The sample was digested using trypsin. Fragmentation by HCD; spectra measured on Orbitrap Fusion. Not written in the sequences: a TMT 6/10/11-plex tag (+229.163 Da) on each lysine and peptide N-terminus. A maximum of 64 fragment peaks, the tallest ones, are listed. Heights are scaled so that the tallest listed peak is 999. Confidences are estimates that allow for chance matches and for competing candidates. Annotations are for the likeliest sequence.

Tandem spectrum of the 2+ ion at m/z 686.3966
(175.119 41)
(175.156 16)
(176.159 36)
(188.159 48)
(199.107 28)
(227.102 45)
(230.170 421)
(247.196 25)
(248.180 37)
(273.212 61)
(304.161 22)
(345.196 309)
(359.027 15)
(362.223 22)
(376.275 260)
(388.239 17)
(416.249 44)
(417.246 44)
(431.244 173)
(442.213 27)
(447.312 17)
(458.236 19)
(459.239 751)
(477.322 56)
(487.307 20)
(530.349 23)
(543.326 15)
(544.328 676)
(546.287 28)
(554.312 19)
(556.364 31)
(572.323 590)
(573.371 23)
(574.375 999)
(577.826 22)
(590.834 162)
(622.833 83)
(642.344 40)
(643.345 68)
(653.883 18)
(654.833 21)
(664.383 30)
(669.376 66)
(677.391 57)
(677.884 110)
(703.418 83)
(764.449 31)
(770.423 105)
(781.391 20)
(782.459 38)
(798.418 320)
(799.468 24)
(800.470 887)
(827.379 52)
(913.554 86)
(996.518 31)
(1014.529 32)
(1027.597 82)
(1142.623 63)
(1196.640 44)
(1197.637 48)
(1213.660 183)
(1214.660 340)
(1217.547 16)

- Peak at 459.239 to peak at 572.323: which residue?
  The two peaks differ by 113.084; this matches leucine or isoleucine (L/I), residue mass 113.084.

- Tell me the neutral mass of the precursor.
  Neutral mass: 1370.779 Da; formula: (m/z − 1.00728) × 2.

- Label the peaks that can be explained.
  199.107: internal-PT
227.102: internal-PE
230.170: whole tag
345.196: b1
376.275: y1
431.244: a2
442.213: b2-NH3
459.239: b2
477.322: y2
544.328: a3
554.312: b3-H2O
556.364: y3-H2O
572.323: b3
574.375: y3
669.376: b4
677.391: precursor-H2O^2
677.884: precursor-NH3^2
703.418: y4
770.423: a5
781.391: b5-NH3
782.459: y5-H2O
798.418: b5
800.470: y5
913.554: y6
996.518: b7
1027.597: y7

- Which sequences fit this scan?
  DNLPEPTK (firm)

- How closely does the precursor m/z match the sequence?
  The calculated value is m/z 686.3978, and the resulting error is -1.8 ppm.

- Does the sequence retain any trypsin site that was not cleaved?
  No, none.